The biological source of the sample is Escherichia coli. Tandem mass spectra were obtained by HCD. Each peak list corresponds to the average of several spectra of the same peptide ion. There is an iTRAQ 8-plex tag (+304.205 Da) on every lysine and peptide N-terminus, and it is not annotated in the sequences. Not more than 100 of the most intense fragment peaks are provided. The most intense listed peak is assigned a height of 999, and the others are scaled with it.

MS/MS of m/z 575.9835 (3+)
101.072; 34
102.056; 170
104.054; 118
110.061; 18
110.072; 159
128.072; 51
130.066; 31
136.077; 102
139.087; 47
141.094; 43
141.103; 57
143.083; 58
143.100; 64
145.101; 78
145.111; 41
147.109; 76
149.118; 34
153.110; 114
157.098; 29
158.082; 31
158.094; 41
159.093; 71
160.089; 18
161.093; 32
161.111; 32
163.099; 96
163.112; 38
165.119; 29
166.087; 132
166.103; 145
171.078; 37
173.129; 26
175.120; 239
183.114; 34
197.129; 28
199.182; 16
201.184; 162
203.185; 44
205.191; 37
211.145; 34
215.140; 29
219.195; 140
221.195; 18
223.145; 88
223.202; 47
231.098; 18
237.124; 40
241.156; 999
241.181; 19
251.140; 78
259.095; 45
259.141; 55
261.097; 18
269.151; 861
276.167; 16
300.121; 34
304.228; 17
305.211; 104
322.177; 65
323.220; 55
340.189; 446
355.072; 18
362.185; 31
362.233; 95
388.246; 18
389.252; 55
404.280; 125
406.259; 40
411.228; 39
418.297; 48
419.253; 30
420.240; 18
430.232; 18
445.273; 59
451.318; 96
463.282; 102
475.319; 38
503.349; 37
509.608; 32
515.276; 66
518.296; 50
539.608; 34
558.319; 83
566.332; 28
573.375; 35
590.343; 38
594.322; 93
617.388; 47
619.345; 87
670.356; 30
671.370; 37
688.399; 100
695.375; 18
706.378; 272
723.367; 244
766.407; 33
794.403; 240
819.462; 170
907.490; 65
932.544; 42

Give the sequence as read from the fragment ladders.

The precursor at m/z 575.9835, charge 3+, has a neutral mass of 1724.929 Da.

From a start of water plus a proton (19.018), the y ions read from the C-terminal end:
y1 175.120: +156.102 = R
y2 276.167: +101.047 = T
y3 389.252: +113.085 = L/I
y4 518.296: +129.044 = E
y5 619.345: +101.049 = T
y6 706.378: +87.033 = S
y7 819.462: +113.084 = L/I
y8 932.544: +113.082 = L/I
From the last y ion to the whole peptide (MH+): 793.39 = residues left unassigned

b series (read from the N-terminus; start 1.007, a proton):
b1 362.233: +361.226 = G with the terminal +304.21
b2 463.282: +101.049 = T
b3 594.322: +131.040 = M
b4 723.367: +129.045 = E
b5 794.403: +71.036 = A
b6 907.490: +113.087 = L/I

The peptide comes out as GTMEALLSTEITR, calculated mass 1724.929 Da. Telling L from I takes more than these masses.

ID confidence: 0.99
Assigned peaks:
y1	175.120
y2	276.167
y3	389.252
y4	518.296
y5	619.345
y6	706.378
y7	819.462
y8	932.544
b1	362.233
b2	463.282
b3	594.322
b4	723.367
b5	794.403
b6	907.490
y1-17	158.094
y2-17	259.141
y4-17(2+)	251.140
b2-18	445.273
a3	566.332
a4	695.375
a5	766.407
immonium E	102.056
immonium M	104.054
whole tag	305.211